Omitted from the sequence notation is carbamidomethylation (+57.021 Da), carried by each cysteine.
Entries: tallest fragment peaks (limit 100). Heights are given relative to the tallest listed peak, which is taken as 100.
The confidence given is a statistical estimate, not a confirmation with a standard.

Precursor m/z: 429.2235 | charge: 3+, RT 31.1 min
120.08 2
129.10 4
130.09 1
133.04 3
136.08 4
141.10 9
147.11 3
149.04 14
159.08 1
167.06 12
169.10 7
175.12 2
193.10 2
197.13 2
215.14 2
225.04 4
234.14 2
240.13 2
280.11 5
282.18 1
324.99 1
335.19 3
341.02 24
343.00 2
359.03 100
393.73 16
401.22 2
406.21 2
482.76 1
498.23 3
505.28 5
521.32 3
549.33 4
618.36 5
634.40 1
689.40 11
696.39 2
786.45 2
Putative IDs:
#1 TGYSNELAFRK | 0.90
Modified residues: none; Molecular formula: C57H88N16O18; Monoisotopic mass: 1284.6463 Da; Bond coverage: 5 of 10; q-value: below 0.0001; Protein: Complement component c3-1 (C3, F8R8R0); Position in protein: 1042-1052; Protein's organism: Dicentrarchus labrax
Fragment annotation:
120.08 immonium F
129.10 y1-H2O
130.09 y1-NH3
136.08 immonium Y
147.11 y1
159.08 b2
482.76 y8(2+)
521.32 y4
634.40 y5
Apparently also in the isolation window: APAIVCVK, 2+, precursor 429.25. Ions: b2 169.10, b3 240.13, y3 406.21, y4 505.28, y5 618.36, y6 689.40, y7 786.45

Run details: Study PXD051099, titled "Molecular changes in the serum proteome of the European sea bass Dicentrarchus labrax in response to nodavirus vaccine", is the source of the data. Sample organism: Dicentrarchus labrax. Peptides were produced with trypsin as the protease. Measurements were performed with Orbitrap Exploris 480 as the instrument.